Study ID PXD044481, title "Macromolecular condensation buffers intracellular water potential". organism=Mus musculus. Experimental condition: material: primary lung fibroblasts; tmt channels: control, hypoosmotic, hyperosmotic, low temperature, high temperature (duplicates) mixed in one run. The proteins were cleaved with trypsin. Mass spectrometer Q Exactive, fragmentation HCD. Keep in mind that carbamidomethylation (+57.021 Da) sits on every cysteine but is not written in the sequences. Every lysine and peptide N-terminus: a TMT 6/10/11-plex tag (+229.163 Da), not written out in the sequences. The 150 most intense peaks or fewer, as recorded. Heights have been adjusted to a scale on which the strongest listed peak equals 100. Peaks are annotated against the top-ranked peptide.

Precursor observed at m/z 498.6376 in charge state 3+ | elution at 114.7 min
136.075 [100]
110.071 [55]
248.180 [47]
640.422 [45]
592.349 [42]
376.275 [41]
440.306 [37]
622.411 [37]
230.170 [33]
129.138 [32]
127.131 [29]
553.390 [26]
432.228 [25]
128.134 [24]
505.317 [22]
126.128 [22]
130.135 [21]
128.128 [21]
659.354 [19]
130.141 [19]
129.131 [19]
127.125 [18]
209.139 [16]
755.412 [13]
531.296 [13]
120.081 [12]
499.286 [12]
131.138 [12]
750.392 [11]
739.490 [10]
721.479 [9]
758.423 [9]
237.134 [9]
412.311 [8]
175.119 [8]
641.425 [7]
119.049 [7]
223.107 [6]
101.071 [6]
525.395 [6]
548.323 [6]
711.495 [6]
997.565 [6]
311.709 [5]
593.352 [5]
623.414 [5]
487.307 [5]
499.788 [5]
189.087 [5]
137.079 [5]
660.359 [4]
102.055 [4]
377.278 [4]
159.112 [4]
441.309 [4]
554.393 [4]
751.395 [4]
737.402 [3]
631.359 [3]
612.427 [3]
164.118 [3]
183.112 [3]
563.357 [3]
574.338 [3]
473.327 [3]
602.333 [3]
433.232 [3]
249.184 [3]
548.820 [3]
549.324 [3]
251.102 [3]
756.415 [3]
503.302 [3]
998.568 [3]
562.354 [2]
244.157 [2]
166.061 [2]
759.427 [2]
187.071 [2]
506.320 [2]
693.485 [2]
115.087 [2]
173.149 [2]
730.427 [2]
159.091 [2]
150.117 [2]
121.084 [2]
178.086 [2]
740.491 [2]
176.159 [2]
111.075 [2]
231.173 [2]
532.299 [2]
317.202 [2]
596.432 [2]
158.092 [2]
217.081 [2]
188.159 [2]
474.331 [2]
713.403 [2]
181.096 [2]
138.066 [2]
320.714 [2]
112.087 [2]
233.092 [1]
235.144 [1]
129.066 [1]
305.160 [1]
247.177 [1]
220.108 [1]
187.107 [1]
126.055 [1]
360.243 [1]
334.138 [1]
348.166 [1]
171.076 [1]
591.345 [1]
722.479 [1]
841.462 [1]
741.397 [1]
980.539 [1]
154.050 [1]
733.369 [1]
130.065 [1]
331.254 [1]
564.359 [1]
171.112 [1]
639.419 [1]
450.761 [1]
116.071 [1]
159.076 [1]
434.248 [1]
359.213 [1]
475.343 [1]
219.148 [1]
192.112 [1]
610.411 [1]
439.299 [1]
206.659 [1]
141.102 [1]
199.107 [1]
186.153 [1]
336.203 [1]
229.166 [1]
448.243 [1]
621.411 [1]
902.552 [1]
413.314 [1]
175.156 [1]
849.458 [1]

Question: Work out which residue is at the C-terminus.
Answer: Lysine [K].

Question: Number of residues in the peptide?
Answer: 9 residues.

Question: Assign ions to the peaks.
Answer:
  376.275 y1 +K
  505.317 y2 +E
  592.349 y3 +S
  755.412 y4 +Y
  440.306 b2 +PL
  553.390 b3 +I
  640.422 b4 +S
  739.490 b5 +V
  902.552 b6 +Y
  487.307 y2-H2O
  244.157 y2-H2O++
  574.338 y3-H2O
  737.402 y4-H2O
  622.411 b4-H2O
  721.479 b5-H2O
  412.311 a2
  525.395 a3
  612.427 a4
  711.495 a5
  159.112 int(SV-CO)
  187.107 int(SV)
  189.087 int(SE-CO)
  217.081 int(SE)
  223.107 int(YS-CO)
  233.092 int(YS-H2O)
  251.102 int(YS)
  102.055 immonium E
  136.075 immonium Y
  230.170 cleaved tag
  126.128 tag reporter
  127.125 tag reporter
  127.131 tag reporter
  128.128 tag reporter
  128.134 tag reporter
  129.131 tag reporter
  129.138 tag reporter
  130.135 tag reporter
  130.141 tag reporter
  131.138 tag reporter
  137.079 immonium Y M+1
  231.173 cleaved tag M+1
  377.278 y1 M+1
  413.314 a2 M+1
  441.309 b2 M+1
  506.320 y2 M+1
  554.393 b3 M+1
  593.352 y3 M+1
  623.414 b4-H2O M+1
  641.425 b4 M+1
  722.479 b5-H2O M+1
  740.491 b5 M+1
  756.415 y4 M+1

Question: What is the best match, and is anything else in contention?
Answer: PLISVYSEK
Posterior probability: 0.99